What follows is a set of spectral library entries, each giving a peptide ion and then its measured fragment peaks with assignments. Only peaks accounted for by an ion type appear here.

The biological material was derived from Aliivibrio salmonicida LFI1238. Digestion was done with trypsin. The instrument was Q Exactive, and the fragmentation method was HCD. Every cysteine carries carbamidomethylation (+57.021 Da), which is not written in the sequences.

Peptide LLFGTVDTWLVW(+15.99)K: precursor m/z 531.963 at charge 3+
120.081=318 [immonium F]
129.102=136 [y1-H2O]
130.086=94 [y1-NH3]
147.113=134 [y1]
159.092=384 [immonium W]
199.180=421 [a2]
227.175=183 [b2]
288.134=137 [internal-FGT-H2O]
306.145=60 [internal-FGT]
331.176=1000 [y2-H2O]
349.186=127 [y2]
385.150=52 [internal-DTW-H2O]
401.217=75 [internal-TWL]
403.160=57 [internal-DTW]
448.255=71 [y3]
516.245=43 [internal-DTWL]
561.340=85 [y4]
747.416=38 [y5]
Conf.: 90%